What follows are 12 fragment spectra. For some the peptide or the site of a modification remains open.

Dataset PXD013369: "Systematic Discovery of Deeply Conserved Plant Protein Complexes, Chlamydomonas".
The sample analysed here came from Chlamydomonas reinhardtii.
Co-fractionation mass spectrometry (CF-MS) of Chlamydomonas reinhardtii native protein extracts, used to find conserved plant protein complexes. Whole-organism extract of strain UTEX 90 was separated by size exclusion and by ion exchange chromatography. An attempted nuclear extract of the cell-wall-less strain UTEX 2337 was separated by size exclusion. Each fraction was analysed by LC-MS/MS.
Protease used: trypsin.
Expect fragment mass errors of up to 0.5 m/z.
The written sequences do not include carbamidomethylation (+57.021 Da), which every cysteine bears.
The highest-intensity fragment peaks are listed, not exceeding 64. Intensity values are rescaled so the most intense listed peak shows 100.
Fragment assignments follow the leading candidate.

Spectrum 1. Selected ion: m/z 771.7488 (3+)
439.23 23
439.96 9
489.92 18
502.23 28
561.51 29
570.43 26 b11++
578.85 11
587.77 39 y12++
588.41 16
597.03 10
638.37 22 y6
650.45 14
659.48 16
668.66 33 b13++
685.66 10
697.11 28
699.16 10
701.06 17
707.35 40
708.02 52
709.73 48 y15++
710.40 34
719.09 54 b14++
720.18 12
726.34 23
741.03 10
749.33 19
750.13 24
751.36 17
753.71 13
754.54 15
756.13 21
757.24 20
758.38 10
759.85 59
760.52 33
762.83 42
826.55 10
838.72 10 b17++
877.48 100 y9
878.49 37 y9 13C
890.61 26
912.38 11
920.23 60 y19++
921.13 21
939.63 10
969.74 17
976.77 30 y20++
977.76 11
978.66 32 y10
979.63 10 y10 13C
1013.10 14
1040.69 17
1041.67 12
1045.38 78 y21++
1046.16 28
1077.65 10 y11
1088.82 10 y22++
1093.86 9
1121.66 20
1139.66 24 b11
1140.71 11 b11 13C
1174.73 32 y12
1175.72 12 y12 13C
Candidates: {"HSHIPRPAAATPVTPAAGHATPR": "fairly high"}
Elemental formula: C101H161N35O28
Species: Chlamydomonas reinhardtii

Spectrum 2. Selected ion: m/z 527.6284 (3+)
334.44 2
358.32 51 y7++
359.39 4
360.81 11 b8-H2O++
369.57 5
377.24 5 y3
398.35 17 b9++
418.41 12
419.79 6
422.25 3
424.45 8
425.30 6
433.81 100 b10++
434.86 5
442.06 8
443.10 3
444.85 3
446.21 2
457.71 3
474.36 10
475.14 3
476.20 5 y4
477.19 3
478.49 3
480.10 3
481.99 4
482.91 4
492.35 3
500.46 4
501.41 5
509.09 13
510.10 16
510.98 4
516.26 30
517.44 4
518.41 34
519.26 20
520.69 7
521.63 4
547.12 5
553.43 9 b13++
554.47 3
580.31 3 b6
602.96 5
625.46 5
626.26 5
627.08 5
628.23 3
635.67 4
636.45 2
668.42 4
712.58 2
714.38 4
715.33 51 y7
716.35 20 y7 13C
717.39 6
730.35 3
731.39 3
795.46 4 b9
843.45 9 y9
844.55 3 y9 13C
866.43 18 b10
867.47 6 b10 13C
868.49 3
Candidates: {"RPAAALSAGAPAAVMAR": "high"}
Elemental formula: C67H117N23O19S
Species: Chlamydomonas reinhardtii

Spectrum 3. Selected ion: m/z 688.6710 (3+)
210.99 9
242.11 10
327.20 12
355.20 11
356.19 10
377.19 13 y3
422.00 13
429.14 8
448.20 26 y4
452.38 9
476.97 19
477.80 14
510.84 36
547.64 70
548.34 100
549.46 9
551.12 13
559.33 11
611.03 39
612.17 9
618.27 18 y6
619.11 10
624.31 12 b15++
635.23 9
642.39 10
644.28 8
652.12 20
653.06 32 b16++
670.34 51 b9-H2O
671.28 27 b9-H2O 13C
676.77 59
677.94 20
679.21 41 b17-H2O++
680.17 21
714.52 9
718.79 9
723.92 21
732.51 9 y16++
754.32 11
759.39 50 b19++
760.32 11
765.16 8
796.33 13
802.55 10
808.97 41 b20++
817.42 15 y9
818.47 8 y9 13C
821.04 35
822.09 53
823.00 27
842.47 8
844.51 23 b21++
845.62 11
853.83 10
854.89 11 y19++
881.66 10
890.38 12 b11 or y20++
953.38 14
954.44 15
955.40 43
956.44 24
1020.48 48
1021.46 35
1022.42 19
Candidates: {"AAAAASSASSDASAQGAAAVATTR": "fairly high"}
Elemental formula: C81H138N28O35
Species: Chlamydomonas reinhardtii

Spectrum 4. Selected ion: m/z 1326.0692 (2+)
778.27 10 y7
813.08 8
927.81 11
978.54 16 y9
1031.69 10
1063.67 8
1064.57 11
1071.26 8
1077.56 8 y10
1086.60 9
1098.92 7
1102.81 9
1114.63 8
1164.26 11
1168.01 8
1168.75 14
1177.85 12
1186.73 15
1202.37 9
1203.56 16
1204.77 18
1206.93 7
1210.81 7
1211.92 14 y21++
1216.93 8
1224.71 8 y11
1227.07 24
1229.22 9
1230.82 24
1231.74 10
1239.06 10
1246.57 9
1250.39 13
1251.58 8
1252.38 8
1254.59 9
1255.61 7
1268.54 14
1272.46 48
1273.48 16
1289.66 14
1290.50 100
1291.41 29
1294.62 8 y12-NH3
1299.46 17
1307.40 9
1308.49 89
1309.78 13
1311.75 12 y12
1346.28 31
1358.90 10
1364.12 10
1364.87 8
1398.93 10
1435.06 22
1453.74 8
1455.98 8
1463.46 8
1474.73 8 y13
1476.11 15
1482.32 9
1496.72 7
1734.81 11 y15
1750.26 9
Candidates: {"NDDEDAKEEMYSFVTVAEDQSTK": "fairly high"}
Elemental formula: C110H167N27O47S

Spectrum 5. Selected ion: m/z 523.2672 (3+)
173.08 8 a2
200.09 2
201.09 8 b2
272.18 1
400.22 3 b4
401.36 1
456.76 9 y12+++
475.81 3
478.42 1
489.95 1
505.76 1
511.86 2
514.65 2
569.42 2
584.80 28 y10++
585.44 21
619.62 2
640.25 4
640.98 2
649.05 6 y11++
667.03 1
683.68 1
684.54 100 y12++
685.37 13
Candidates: {"TVAQPPAFESVEHR": "low"}

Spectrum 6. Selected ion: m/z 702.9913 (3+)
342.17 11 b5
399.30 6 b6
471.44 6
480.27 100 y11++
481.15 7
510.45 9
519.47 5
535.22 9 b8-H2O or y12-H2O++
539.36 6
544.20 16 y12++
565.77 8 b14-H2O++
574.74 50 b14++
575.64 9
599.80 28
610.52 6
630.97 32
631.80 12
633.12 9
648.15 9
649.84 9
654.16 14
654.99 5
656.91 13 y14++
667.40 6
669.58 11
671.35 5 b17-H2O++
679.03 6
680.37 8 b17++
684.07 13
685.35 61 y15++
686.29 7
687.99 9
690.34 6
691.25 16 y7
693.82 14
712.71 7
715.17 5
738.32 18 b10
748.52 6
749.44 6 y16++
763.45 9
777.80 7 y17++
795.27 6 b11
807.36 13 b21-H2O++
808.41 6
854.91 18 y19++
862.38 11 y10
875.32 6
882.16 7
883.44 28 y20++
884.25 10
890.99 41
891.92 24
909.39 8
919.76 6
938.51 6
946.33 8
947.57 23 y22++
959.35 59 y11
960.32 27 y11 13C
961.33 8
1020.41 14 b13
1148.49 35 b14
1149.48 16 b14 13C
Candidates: {"AAAGAGPGGQGPQQPGGGSGADEGR": "high"}
Elemental formula: C83H131N31O34
Species: Chlamydomonas reinhardtii

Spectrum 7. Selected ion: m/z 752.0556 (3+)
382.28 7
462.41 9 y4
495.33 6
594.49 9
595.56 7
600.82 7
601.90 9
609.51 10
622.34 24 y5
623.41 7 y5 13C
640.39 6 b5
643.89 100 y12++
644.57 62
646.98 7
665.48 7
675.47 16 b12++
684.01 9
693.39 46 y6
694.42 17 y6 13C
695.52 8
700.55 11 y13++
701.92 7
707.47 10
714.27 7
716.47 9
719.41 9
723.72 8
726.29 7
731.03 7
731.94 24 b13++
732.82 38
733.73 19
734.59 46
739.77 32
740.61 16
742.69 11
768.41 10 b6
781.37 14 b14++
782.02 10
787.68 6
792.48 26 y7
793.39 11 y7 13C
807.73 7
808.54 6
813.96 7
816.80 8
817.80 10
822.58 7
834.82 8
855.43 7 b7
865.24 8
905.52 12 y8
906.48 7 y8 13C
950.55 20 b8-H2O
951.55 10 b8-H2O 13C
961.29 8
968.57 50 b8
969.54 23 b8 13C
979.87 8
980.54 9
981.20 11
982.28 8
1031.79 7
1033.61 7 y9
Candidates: {"LESYFQSIPGVQLVACSTVR": "high"}
Elemental formula: C100H160N26O31S
Species: Chlamydomonas reinhardtii

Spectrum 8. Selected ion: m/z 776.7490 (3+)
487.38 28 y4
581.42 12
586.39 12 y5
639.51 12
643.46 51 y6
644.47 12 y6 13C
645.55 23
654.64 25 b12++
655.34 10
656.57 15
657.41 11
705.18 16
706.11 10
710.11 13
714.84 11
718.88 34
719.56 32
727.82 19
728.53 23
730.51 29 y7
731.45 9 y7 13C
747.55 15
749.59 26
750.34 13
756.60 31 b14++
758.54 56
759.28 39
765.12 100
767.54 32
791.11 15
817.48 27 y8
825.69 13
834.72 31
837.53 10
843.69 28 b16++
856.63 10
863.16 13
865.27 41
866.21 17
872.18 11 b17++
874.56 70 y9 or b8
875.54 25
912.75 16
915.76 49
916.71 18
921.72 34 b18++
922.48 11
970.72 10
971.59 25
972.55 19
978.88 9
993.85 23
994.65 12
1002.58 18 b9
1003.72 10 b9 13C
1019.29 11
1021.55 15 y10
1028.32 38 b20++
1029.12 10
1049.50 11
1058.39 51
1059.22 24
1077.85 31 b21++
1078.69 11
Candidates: {"KLLTAEFAQFGTFGSSGVNVVR": "high"}
Elemental formula: C106H166N28O31
Species: Chlamydomonas reinhardtii

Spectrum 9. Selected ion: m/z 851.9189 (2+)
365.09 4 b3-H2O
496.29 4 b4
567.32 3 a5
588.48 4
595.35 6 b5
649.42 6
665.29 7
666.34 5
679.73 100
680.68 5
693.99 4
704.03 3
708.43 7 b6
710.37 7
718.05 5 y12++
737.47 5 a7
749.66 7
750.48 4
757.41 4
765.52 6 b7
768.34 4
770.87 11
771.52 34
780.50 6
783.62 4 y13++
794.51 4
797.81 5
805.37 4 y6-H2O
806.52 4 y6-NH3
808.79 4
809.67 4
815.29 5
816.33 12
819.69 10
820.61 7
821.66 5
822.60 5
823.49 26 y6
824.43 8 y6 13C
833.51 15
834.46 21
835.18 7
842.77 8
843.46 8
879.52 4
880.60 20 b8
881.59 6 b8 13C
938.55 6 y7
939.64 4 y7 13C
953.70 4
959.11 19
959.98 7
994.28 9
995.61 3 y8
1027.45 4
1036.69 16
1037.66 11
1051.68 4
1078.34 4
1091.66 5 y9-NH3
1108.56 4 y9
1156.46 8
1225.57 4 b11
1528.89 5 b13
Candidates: {"HMNLVLGDSEEFRR": "high"}
Elemental formula: C72H115N23O23S
Species: Chlamydomonas reinhardtii

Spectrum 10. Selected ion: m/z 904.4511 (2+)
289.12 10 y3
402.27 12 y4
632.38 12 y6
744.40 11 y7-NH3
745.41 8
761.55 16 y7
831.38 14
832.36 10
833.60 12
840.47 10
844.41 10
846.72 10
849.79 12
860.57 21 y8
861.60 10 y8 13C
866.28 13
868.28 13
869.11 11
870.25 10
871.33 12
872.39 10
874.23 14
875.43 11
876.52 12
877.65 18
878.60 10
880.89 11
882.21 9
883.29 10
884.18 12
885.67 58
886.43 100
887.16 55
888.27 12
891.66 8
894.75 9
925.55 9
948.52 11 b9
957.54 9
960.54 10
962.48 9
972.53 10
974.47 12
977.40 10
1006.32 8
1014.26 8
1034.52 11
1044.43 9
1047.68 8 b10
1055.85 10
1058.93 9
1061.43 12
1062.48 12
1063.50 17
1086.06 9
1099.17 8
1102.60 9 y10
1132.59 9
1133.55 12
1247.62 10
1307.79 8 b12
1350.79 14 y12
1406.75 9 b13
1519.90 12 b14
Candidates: {"VTDAATM[Oxidation]EIVEMVLGGR": "fairly high"}
Elemental formula: C75H130N20O27S2
Species: Chlamydomonas reinhardtii

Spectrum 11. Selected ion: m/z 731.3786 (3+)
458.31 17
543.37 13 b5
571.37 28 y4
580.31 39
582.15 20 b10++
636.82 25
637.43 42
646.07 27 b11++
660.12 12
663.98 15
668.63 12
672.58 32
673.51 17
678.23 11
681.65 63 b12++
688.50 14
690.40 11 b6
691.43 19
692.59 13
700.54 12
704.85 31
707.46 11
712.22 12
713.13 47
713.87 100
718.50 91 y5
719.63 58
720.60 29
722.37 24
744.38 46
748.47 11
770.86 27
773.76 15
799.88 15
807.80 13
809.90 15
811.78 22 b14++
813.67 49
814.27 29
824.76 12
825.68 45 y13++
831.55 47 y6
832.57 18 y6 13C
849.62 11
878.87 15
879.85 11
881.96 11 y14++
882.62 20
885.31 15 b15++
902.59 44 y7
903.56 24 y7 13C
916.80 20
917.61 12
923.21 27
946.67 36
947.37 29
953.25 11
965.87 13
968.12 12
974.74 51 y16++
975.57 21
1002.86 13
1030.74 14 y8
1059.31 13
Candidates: {"MLGQLFNKETQAIFFNYK": "high"}
Elemental formula: C103H154N24O27S
Species: Chlamydomonas reinhardtii

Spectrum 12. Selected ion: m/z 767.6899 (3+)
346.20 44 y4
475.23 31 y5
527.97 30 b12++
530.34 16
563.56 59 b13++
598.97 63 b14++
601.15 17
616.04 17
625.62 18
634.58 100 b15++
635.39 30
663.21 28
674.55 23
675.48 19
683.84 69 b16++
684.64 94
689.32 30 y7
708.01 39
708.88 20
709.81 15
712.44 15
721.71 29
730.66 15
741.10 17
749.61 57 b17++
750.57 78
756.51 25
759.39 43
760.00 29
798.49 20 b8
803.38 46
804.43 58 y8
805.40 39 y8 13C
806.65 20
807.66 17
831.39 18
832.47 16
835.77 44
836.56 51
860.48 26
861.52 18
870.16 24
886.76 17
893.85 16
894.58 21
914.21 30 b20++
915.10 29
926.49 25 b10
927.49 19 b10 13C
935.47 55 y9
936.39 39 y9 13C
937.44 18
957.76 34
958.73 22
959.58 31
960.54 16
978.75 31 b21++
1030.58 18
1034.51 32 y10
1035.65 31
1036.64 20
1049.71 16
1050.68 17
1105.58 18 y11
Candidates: {"QQAQEAAAGAGAAAAVMDDVEGGGR": "fairly high"}
Elemental formula: C91H149N31O37S
Species: Chlamydomonas reinhardtii